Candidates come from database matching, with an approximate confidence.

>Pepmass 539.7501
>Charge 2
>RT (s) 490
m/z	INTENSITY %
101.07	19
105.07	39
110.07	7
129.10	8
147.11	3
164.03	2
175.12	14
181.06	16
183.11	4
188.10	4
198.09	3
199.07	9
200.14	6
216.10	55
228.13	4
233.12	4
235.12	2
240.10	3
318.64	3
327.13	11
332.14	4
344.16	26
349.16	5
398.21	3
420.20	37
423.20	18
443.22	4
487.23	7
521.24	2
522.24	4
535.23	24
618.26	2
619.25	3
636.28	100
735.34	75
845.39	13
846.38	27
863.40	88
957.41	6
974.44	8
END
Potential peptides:
1. SQQVTDAC(+71.04)R (confidence 0.90)
Mods: propionamide on C8
Theoretical neutral mass: 1077.4873 Da
Error: -1.5 ppm
Intensity explained: 84%
Bond coverage: 7 of 8
Explained peaks: 101.07: Imm-Q | 175.12: y1 | 188.10: a2 | 198.09: b2-H2O | 199.07: b2-NH3 | 200.14: internal-QV-CO | 216.10: b2 | 228.13: internal-QV | 318.64: y5^2 | 327.13: b3-NH3 | 332.14: y2-NH3 | 344.16: b3 | 349.16: y2 | 420.20: y3 | 423.20: y7-H2O^2 | 443.22: b4 | 487.23: y8-H2O^2 | 535.23: y4 | 618.26: y5-H2O | 619.25: y5-NH3 | 636.28: y5 | 735.34: y6 | 845.39: y7-H2O | 846.38: y7-NH3 | 863.40: y7 | 974.44: y8-NH3

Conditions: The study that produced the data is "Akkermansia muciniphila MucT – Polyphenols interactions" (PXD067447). organism=Akkermansia muciniphila ATCC BAA-835. Experimental condition: strain: MucT (ATCC BAA-835); material: cells; medium: basal medium; treatment: vehicle control; time: 21 h. Protein cleavage by trypsin. The peptide ions were fragmented by HCD; the mass spectrometer was Orbitrap Exploris 480.